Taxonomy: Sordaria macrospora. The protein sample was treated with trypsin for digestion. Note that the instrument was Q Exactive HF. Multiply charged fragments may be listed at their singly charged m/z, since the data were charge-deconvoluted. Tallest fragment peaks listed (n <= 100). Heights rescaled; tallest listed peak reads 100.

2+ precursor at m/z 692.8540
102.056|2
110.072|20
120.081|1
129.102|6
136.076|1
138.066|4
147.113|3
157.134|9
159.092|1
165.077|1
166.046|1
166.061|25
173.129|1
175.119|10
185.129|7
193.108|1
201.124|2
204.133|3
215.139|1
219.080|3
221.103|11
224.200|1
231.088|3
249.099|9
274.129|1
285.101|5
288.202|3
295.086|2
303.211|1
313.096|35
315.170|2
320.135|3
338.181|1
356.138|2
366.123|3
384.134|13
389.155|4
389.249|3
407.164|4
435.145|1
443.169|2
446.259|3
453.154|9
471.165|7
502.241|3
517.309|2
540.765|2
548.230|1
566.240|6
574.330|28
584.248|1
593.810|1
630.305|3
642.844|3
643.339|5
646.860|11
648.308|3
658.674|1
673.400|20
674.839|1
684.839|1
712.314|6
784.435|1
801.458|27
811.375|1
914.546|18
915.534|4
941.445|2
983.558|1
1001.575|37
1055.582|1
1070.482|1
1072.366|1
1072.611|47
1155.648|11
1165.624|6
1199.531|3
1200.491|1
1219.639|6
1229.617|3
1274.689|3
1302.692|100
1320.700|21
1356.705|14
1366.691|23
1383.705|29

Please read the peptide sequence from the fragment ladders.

The precursor at m/z 692.8540 with charge 2+ has a neutral mass of 1383.693 Da.

We read the y series from the C-terminus, starting from water plus a proton (19.018):
y1 175.119: +156.101 = R
y2 288.202: +113.083 = L/I
y3 389.249: +101.047 = T
y4 517.309: +128.060 = Q
y5 574.330: +57.021 = G
y6 673.400: +99.070 = V
y7 801.458: +128.058 = Q
y8 914.546: +113.088 = L/I
y9 1001.575: +87.029 = S
y10 1072.611: +71.036 = A
y11 1219.639: +147.028 = M(+15.99)
The whole peptide (MH+) lies 165.06 above the last y ion, matching H with the terminal +27.99

Starting from a proton (1.007), the b series reads from the N-terminus:
b1 166.061: +165.054 = H with the terminal +27.99
b2 313.096: +147.035 = M(+15.99)
b3 384.134: +71.038 = A
b4 471.165: +87.031 = S
b5 584.248: +113.083 = L/I
b6 712.314: +128.066 = Q
b7 811.375: +99.061 = V

Match: (fo)-HM(ox)ASLQVGQTIR, calculated mass 1383.693 Da. The steps do not tell L from I, so the letters chosen there are not shown by the ladders.

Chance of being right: 90%
Matched peaks: 175.119 (y(1) +R); 288.202 (y(2) +I); 389.249 (y(3) +T); 517.309 (y(4) +Q); 574.330 (y(5) +G); 673.400 (y(6) +V); 801.458 (y(7) +Q); 914.546 (y(8) +L); 1001.575 (y(9) +S); 1072.611 (y(10) +A); 1219.639 (y(11) +M(ox)); 166.061 (b(1) +(fo)-H); 313.096 (b(2) +M(ox)); 384.134 (b(3) +A); 471.165 (b(4) +S); 584.248 (b(5) +L); 712.314 (b(6) +Q); 811.375 (b(7) +V); 784.435 (y(7)-NH3); 983.558 (y(9)-H2O); 1055.582 (y(10)-NH3); 1155.648 (y(11)-CH4SO); 249.099 (b(2)-CH4SO); 295.086 (b(2)-H2O); 320.135 (b(3)-CH4SO); 366.123 (b(3)-H2O); 453.154 (b(4)-H2O); 566.240 (b(5)-H2O); 648.308 (b(6)-CH4SO); 138.066 (a(1)); 285.101 (a(2)); 356.138 (a(3)); 443.169 (a(4)); 173.129 (internal-SL-CO); 201.124 (internal-SL); 215.139 (internal-TI); 219.080 (internal-M(ox)A); 110.072 (Imm-H)